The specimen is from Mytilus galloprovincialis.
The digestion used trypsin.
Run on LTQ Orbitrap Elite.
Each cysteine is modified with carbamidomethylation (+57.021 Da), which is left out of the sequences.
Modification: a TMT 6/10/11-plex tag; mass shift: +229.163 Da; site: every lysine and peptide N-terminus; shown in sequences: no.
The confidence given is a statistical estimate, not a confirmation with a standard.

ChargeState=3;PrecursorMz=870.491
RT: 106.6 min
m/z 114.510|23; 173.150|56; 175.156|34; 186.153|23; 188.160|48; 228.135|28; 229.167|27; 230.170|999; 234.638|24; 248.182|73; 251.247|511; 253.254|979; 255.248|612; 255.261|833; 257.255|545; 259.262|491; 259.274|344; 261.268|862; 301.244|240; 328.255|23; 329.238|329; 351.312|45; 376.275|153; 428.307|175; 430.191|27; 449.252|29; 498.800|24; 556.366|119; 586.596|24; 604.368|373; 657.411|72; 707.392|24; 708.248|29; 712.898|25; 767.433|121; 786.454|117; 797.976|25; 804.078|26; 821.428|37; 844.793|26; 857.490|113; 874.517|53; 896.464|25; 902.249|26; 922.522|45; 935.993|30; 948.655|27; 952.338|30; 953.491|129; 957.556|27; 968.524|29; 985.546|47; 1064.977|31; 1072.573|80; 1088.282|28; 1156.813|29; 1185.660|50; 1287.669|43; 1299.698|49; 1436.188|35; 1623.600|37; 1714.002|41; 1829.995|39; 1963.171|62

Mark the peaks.
230.170 (whole tag); 301.244 (a1); 329.238 (b1); 376.275 (y1); 428.307 (b2); 430.191 (int. QTEA); 556.366 (b3); 604.368 (y3); 657.411 (b4); 707.392 (int. KGEY); 712.898 (y8++); 767.433 (y4); 786.454 (b5); 857.490 (b6); 896.464 (y5); 953.491 (y6); 957.556 (a7); 968.524 (b7-NH3); 985.546 (b7); 1072.573 (b8); 1185.660 (b9); 1299.698 (b10); 1714.002 (b12)

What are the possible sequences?
  VVQTEAQSLNKGEYPMK | 0.99

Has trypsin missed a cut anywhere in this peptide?
1 in total, after K11.

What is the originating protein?
Insulin-like growth factor 2 mRNA-binding protein 1 (MGAL_10B074132, A0A8B6DGX5), residues 264 to 280.

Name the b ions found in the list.
b1, b2, b3, b4, b5, b6, b7, b8, b9, b10 and b12.

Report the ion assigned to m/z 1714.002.
Ion: b12. m/z: 1714.002. Corresponds to the first 12 residues (VVQTEAQSLNKG), charge 1+.